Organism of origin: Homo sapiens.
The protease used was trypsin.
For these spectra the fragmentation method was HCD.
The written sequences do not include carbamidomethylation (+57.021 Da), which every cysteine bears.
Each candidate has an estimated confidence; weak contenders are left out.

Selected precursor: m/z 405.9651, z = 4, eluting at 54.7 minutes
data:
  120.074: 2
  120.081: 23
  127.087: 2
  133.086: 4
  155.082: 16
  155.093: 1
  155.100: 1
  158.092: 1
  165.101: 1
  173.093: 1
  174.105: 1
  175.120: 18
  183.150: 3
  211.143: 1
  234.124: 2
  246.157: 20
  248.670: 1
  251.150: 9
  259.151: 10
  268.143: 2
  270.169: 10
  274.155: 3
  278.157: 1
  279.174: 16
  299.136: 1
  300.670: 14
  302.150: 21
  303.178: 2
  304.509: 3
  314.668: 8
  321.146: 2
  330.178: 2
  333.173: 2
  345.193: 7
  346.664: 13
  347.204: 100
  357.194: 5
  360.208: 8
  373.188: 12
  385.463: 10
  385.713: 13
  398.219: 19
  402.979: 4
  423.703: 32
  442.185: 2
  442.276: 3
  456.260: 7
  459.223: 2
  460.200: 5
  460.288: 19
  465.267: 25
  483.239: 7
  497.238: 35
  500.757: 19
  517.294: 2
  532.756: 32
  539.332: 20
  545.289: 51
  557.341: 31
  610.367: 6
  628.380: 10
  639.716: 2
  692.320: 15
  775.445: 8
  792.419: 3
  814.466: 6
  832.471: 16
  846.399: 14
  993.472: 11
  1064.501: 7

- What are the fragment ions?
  {"175.120": "y1 +R", "246.157": "y2 +A", "347.204": "y3 +T", "174.105": "y3 2+", "460.288": "y4 +L", "557.341": "y5 +P", "279.174": "y5 2+", "628.380": "y6 +A", "775.445": "y7 +F", "832.471": "y8 +G", "465.267": "y9 2+ +P", "251.150": "b2 +LH", "398.219": "b3 +F", "545.289": "b4 +F", "692.320": "b5 +M(ox)", "346.664": "b5 2+", "846.399": "b7 +PG", "423.703": "b7 2+", "993.472": "b8 +F", "497.238": "b8 2+", "1064.501": "b9 +A", "532.756": "b9 2+", "158.092": "y1-NH3", "330.178": "y3-NH3", "165.101": "y3-H2O 2+", "442.276": "y4-H2O", "539.332": "y5-H2O", "270.169": "y5-H2O 2+", "610.367": "y6-H2O", "814.466": "y8-H2O", "456.260": "y9-H2O 2+", "517.294": "a4", "127.087": "internal PG-CO", "155.082": "internal PG", "173.093": "internal TA", "183.150": "internal PL-CO", "211.143": "internal PL", "302.150": "internal PGF", "373.188": "internal PGFA", "120.081": "F immonium"}

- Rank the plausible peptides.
  LHFFM(ox)PGFAPLTAR
Assignment confidence: very strong, 99%